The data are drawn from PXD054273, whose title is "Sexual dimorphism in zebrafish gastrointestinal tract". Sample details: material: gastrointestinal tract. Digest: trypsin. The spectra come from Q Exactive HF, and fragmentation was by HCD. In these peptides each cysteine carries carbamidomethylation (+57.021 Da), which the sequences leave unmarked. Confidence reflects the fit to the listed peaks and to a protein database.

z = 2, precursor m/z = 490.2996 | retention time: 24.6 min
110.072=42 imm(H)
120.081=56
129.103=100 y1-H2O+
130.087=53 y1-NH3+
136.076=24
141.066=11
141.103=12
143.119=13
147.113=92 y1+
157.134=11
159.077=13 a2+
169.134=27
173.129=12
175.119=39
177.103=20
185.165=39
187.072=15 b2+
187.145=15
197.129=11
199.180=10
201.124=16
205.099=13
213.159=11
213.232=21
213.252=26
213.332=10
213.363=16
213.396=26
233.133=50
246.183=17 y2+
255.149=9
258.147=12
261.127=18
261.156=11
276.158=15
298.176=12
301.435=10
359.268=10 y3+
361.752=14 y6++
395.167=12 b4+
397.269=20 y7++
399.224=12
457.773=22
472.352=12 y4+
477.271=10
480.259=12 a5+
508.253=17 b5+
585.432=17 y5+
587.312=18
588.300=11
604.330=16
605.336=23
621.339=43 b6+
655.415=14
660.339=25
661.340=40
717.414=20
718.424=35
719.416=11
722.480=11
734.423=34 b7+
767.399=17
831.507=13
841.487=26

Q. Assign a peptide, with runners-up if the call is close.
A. ADAHLLLVK [0.99]

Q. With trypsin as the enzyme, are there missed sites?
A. None.

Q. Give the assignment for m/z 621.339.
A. m/z 621.339 is identified as b6+, representing the first 6 residues (ADAHLL), charge 1+.